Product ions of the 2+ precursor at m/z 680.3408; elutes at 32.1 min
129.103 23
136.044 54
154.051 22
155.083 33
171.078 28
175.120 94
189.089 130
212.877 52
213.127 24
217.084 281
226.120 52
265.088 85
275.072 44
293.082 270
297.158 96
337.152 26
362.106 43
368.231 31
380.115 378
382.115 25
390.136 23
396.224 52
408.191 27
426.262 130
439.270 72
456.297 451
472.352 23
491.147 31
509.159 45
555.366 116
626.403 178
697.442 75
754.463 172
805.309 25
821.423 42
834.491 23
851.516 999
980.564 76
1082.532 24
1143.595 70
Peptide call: SEM(diox)EPGAAVPALR
How sure: highly likely
Formula: C56H94N16O21S; Theoretical neutral mass: 1358.6500 Da; Explained intensity: 91%; Protein: Structure-specific endonuclease subunit SLX4 (SLX4, Q8IY92); Residues: 430-442; Species: Homo sapiens; Precursor neutral mass: 1358.667 Da
Ions assigned: 851.516: y9, 456.297: y4, 380.115: b3, 217.084: b2, 293.082: internal-EM(diox), 626.403: y6, 754.463: y8, 189.089: a2, 426.262: y9^2, 555.366: y5, 297.158: internal-PGAA, 175.120: y1, 265.088: internal-EM(diox)-CO, 980.564: y10, 697.442: y7, 439.270: y4-NH3, 1143.595: y11, 396.224: internal-PGAAV, 226.120: internal-PGA, 509.159: b4, 275.072: internal-EM(diox)-H2O, 362.106: b3-H2O, 155.083: internal-PG, 491.147: b4-H2O, 805.309: b8, 390.136: internal-M(diox)EP, 834.491: y9-NH3

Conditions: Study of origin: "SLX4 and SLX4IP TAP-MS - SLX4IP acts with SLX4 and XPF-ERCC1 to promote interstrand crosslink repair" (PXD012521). In terms of species, the sample is from Homo sapiens. Sample conditions: strain: HEK293T; material: cells; treatment: mitomycin C; dose: 100 ng/ml; time: 24 h; extract: tandem affinity purification (streptavidin and S-protein beads). Protease: trypsin. Tandem mass spectra were obtained on Q Exactive by means of HCD fragmentation.